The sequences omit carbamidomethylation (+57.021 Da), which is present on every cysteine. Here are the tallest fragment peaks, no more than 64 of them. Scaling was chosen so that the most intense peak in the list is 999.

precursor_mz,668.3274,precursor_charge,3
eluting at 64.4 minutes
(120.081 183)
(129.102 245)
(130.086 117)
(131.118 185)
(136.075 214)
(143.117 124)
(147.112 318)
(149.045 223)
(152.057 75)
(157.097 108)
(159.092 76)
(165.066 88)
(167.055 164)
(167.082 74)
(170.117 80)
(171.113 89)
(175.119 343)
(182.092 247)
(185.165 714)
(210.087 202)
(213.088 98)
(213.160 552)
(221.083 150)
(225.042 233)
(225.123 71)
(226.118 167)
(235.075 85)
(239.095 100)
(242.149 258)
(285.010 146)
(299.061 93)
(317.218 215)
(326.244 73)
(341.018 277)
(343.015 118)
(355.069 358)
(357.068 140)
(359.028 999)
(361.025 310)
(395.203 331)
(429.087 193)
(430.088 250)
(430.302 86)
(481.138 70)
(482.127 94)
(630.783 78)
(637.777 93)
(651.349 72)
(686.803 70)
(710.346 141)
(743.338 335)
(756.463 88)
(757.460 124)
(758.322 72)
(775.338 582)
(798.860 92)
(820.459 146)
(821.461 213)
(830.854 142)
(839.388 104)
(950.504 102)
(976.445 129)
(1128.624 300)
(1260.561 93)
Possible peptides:
- LVLQPQSNM[Oxidation]HETVDGYR - 0.99
Calculated monoisotopic mass: 2001.9578 Da
Precursor mass error: +1.3 ppm
Source protein: Exocyst complex component 6 (EXOC6, Q8TAG9)
Measured neutral mass: 2001.960 Da
Order not fixed by the main ion series: L1-V2, P5-M9, T12-D14, G15-Y16
Peaks accounted for: 175.12: y(1), 395.20: y(3), 710.35: y(6), 839.39: y(7), 976.45: y(8), 775.34: y(13)^2, 213.16: b(2), 326.24: b(3), 1260.56: y(11)-CH4SO, 743.34: y(13)-CH4SO^2, 830.85: y(14)-NH3^2, 185.17: a(2), 136.08: imm Y

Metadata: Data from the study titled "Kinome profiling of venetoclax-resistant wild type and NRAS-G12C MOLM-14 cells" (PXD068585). Taxonomy: Homo sapiens. The sample: strain: MOLM-14; material: cells; genotype: NRAS G12C; extract: multiplexed kinase inhibitor bead enrichment. Proteins were digested with trypsin. Spectra were recorded on Q Exactive HF using HCD fragmentation.